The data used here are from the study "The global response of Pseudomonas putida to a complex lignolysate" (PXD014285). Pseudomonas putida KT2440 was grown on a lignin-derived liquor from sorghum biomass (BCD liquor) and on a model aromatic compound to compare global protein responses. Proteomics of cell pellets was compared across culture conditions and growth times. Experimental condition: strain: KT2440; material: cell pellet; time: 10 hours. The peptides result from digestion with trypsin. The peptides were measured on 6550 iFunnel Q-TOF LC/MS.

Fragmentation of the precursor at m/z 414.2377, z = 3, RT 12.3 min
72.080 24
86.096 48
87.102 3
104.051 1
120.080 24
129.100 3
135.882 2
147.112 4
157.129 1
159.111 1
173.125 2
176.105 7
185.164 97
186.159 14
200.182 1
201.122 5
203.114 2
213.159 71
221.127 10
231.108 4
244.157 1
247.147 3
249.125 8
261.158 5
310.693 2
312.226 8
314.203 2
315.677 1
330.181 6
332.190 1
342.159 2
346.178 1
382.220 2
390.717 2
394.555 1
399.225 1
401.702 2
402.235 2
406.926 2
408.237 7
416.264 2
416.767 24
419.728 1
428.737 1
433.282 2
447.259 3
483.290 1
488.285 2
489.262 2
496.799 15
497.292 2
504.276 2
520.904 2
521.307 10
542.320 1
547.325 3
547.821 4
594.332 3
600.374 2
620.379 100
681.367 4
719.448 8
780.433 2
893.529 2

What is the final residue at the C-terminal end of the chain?
Lysine, written K.

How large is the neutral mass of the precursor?
The expression (m/z − 1.00728) × 3 evaluates to 1239.691 Da.

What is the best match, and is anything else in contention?
FTVLVSPHVNK (prob. 0.99)

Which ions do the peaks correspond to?
86.096: imm L/I | 72.080: imm V | 120.080: imm F | 496.799: y9²⁺ | 221.127: a2 | 249.125: b2 | 312.226: int(VLV) | 408.237: precursor-H2O³⁺ | 330.181: b3-H2O | 261.158: y2 | 147.112: y1 | 681.367: y6 | 594.332: y5 | 447.259: y8²⁺ | 547.325: y10²⁺ | 390.717: y7²⁺ | 780.433: y7 | 893.529: y8 | 497.292: y4 | 488.285: y9-NH3²⁺

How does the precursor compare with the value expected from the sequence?
The calculated value is m/z 414.2398, and the resulting error is -5.1 ppm.

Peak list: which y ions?
y1, y2, y4, y5, y6, y7, y8, y9 and y10.